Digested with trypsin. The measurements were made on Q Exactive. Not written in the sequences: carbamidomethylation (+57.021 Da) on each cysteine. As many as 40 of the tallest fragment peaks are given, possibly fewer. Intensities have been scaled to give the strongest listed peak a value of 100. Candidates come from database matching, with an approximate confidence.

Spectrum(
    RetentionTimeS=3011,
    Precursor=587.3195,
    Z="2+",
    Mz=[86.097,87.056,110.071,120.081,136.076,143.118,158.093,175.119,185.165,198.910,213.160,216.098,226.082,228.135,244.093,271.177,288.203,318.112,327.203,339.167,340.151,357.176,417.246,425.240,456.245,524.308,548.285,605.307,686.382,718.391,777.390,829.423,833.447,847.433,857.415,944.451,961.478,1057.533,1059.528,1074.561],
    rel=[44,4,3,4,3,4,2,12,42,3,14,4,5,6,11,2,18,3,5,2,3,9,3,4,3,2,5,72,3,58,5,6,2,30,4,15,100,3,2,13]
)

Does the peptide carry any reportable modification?
The answer is no.

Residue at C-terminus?
That is arginine (R).

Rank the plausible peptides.
- VLNELGMEIR - confident

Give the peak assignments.
175.119 is y1 | 288.203 is y2 | 417.246 is y3 | 548.285 is y4 | 605.307 is y5 | 718.391 is y6 | 847.433 is y7 | 961.478 is y8 | 1074.561 is y9 | 213.160 is b2 | 327.203 is b3 | 456.245 is b4 | 158.093 is y1-NH3 | 271.177 is y2-NH3 | 829.423 is y7-H2O | 944.451 is y8-NH3 | 1057.533 is y9-NH3 | 185.165 is a2 | 216.098 is int NE-CO | 226.082 is int NE-H2O | 228.135 is int LN | 244.093 is int NE | 318.112 is int GME | 339.167 is int LNE-H2O | 357.176 is int LNE | 86.097 is Imm-L/I | 87.056 is Imm-N